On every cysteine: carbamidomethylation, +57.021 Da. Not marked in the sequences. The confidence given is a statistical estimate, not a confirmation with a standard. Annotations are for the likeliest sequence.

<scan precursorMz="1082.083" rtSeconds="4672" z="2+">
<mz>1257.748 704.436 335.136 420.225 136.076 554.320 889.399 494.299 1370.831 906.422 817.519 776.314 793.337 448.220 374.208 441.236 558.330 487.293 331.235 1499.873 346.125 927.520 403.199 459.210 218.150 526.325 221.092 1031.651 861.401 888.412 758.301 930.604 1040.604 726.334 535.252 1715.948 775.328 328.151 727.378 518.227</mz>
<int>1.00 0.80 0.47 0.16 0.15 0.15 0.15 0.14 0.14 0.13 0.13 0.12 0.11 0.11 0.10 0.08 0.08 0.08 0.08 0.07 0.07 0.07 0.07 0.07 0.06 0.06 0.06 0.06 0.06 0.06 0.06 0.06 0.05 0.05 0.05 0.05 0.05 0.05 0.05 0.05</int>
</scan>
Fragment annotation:
mz,ion
218.15,y2 +AK
331.24,y3 +L
494.30,y4 +Y
704.44,y6 +PI
817.52,y7 +L
930.60,y8 +L
1031.65,y9 +T
1257.75,y11 +PE
1370.83,y12 +L
1499.87,y13 +E
1715.95,y15 +SE
221.09,b2 +YG
335.14,b3 +N
448.22,b4 +L
535.25,b5 +S
793.34,b7 +EE
906.42,b8 +L
518.23,b5-NH3
775.33,b7-H2O
776.31,b7-NH3
888.41,b8-H2O
889.40,b8-NH3
420.23,a4
328.15,internal PET
346.13,internal SEE
374.21,internal PIY
441.24,internal LPET
459.21,internal LSEE
487.29,internal LPIY
554.32,internal PETLL
558.33,internal PIYLA
136.08,immonium Y
Match: YGNLSEELPETLLPIYLAK [almost certain, 99%]
Modified residues: none; Chemical formula: C101H159N21O31; Observed mass: 2162.151 Da; Order not shown by the fragments: Y1-G2, P9-E10, P14-I15, A18-K19

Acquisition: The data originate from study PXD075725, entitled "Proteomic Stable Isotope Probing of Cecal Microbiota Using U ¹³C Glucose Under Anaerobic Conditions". Sample conditions: organism: mouse cecal microbiota; treatment: 100% U-13C glucose labelling; medium: deoxygenated M9 medium with 0.3 g/L sodium thioglycolate; setting: anaerobic incubation. Enzymatic digestion was performed using trypsin. Setup: Orbitrap Fusion Lumos, HCD.